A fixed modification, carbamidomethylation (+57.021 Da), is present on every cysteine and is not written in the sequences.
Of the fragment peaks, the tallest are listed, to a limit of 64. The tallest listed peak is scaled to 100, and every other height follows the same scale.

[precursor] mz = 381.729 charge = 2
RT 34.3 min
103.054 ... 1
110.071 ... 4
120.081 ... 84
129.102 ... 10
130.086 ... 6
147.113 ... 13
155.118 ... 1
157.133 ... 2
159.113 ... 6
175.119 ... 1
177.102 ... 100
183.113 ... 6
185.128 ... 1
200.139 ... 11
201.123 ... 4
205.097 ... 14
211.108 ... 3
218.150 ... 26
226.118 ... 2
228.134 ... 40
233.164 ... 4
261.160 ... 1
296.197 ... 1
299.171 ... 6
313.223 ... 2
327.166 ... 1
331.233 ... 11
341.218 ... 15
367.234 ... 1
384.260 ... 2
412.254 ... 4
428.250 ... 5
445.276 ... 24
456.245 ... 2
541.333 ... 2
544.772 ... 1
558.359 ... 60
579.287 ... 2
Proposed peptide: GFLNIAK [almost certain, 99%]
Chemical formula: C36H59N9O9
Matched intensity: 93%
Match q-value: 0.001
Protein match: Serine/threonine-protein kinase TNNI3K (TNNI3K, Q59H18)
Protein's organism: Homo sapiens
Observed mass: 761.443 Da
Stretches of unproven order: G1-F2
Peak assignments: 147.113 -> y1 +K, 218.150 -> y2 +A, 331.233 -> y3 +I, 445.276 -> y4 +N, 558.359 -> y5 +L, 205.097 -> b2 +GF, 129.102 -> y1-H2O, 130.086 -> y1-NH3, 200.139 -> y2-H2O, 201.123 -> y2-NH3, 313.223 -> y3-H2O, 428.250 -> y4-NH3, 541.333 -> y5-NH3, 177.102 -> a2, 157.133 -> internal-IA-CO, 185.128 -> internal-IA, 228.134 -> internal-LN, 233.164 -> internal-FL-CO, 261.160 -> internal-FL, 299.171 -> internal-NIA, 341.218 -> internal-LNI, 412.254 -> internal-LNIA, 120.081 -> F immonium

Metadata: The sample was obtained from Homo sapiens. Recorded for this sample: material: right atrium biopsy; clinical group: mitral valve regurgitation; fraction: 3. Proteins were cut into peptides with trypsin. Setup: Q Exactive, HCD.